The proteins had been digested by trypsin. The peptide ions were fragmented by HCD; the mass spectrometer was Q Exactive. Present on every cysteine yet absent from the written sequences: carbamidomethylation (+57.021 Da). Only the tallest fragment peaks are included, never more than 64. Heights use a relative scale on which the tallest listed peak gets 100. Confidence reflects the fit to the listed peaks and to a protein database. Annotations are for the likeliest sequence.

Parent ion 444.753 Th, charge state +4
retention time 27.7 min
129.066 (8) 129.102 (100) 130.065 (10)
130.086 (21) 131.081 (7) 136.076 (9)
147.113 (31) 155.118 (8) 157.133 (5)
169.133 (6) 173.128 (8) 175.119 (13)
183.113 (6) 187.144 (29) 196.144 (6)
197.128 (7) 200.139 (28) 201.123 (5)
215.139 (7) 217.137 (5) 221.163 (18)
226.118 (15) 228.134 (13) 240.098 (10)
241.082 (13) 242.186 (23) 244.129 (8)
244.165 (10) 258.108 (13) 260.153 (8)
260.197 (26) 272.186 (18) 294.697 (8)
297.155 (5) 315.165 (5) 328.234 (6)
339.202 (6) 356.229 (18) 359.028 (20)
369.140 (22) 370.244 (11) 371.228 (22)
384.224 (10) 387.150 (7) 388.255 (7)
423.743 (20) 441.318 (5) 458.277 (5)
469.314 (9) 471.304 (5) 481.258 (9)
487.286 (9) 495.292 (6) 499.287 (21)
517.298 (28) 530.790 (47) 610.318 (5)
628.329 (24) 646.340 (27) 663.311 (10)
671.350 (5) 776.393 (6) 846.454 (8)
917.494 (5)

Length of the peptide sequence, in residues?
The peptide has 15 residues.

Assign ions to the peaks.
- y1, 147.113
- y2, 260.197
- y3, 388.255
- y4, 517.298
- y5, 646.340
- y7, 846.454
- y8, 917.494
- b2, 242.186
- b3, 356.229
- b4, 469.314
- y1-H2O, 129.102
- y1-NH3, 130.086
- y3-H2O, 370.244
- y3-NH3, 371.228
- y4-H2O, 499.287
- y5-H2O, 628.329
- b3-NH3, 339.202
- a3, 328.234
- a4, 441.318
- internal DKA, 315.165
- internal EEQ-H2O, 369.140
- internal EEQ, 387.150

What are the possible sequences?
LKNIFDKASIEEQLK
Certainty: firm, 99%
Next best: -

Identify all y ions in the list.
y1, y2, y3, y4, y5, y7 and y8.

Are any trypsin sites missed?
No cut occurred after K2 and K7, so the count is 2.

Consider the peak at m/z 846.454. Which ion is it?
The ion y7 accounts for m/z 846.454: the last 7 residues (SIEEQLK), charge 1+.